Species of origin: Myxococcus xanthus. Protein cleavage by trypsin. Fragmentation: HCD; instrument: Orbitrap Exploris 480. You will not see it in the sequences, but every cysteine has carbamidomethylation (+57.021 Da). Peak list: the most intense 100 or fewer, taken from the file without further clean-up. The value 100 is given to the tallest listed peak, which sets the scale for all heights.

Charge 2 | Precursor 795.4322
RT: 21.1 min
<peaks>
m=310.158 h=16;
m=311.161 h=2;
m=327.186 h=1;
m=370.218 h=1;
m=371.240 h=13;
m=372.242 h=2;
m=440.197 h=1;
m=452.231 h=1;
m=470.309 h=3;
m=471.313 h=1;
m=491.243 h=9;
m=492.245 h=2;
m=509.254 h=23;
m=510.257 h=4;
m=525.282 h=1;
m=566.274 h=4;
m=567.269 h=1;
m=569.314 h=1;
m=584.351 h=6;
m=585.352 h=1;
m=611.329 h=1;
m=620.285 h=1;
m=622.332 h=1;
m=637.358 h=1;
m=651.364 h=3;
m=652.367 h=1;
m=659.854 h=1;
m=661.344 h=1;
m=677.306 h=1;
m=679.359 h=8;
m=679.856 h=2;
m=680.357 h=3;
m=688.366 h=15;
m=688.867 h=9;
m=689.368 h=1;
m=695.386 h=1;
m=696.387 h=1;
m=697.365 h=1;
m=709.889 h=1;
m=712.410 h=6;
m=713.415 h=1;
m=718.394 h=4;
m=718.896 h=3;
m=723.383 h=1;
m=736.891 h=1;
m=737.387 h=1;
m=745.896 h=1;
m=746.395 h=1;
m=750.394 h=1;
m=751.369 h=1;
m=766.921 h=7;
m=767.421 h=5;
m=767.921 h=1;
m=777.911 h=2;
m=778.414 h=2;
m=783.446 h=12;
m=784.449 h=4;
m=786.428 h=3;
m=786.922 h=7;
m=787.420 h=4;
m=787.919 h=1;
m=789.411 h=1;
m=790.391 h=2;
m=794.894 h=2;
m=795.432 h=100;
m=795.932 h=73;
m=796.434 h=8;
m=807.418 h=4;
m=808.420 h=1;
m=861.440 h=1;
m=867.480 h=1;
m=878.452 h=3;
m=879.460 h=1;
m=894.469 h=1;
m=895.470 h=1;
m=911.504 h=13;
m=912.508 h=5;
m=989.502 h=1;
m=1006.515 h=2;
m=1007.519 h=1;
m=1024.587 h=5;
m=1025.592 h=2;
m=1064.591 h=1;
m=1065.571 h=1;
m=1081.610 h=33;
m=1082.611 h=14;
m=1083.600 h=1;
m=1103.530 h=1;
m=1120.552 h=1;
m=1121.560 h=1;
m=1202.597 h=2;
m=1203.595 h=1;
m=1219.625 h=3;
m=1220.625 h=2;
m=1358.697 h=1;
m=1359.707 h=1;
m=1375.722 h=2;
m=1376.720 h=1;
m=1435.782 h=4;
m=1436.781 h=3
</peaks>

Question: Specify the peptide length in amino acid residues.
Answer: Number of residues: 13.

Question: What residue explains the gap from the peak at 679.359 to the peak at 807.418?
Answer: The difference is 128.059, which corresponds to glutamine (Q), residue mass 128.059.

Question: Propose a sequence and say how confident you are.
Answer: GPK(+226.08)GLQAQNVRPV
ID confidence: 0.90
Lower-ranked matches: none

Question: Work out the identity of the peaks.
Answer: 371.240 -> y3, 470.309 -> y4, 584.351 -> y5, 712.410 -> y6, 783.446 -> y7, 911.504 -> y8, 1024.587 -> y9, 1081.610 -> y10, 1435.782 -> y11, 718.394 -> y11^2, 766.921 -> y12^2, 509.254 -> b3, 566.274 -> b4, 679.359 -> b5, 807.418 -> b6, 878.452 -> b7, 1006.515 -> b8, 1120.552 -> b9, 1219.625 -> b10, 1375.722 -> b11, 688.366 -> b11^2, 736.891 -> b12^2, 695.386 -> y6-NH3, 1064.591 -> y10-NH3, 491.243 -> b3-H2O, 661.344 -> b5-H2O, 789.411 -> b6-H2O, 790.391 -> b6-NH3, 1103.530 -> b9-NH3, 1202.597 -> b10-NH3, 1358.697 -> b11-NH3, 651.364 -> a5, 786.428 -> precursor-H2O^2, 786.922 -> precursor-NH3^2, 795.432 -> precursor^2, 370.218 -> int. NVR, 452.231 -> int. PK(+226.08), 525.282 -> int. K(+226.08)GL, 750.394 -> int. PK(+226.08)GLQ, 372.242 -> y3 M+1, 471.313 -> y4 M+1, 492.245 -> b3-H2O M+1, 510.257 -> b3 M+1, 585.352 -> y5 M+1, 652.367 -> a5 M+1, 680.357 -> b5 M+1, 688.867 -> b11^2 M+1, 689.368 -> b11^2 M+2, 713.415 -> y6 M+1, 718.896 -> y11^2 M+1, 737.387 -> b12^2 M+1, 767.421 -> y12^2 M+1, 767.921 -> y12^2 M+2, 784.449 -> y7 M+1, 787.420 -> precursor-NH3^2 M+1, 787.919 -> precursor-NH3^2 M+2, 795.932 -> precursor^2 M+1, 796.434 -> precursor^2 M+2, 808.420 -> b6 M+1, 879.460 -> b7 M+1, 912.508 -> y8 M+1, 1007.519 -> b8 M+1, 1025.592 -> y9 M+1, 1082.611 -> y10 M+1, 1121.560 -> b9 M+1, 1203.595 -> b10-NH3 M+1, 1220.625 -> b10 M+1, 1359.707 -> b11-NH3 M+1, 1376.720 -> b11 M+1, 1436.781 -> y11 M+1

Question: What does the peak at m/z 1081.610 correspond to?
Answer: That peak, m/z 1081.610, is y10: the last 10 residues (GLQAQNVRPV), charge 1+.

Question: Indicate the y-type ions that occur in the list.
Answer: y3, y4, y5, y6, y7, y8, y9, y10, y11 and y12.

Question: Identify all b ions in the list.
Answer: b3, b4, b5, b6, b7, b8, b9, b10, b11 and b12.

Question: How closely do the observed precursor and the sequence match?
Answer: The calculated m/z is 795.4327, so the error is -0.6 ppm.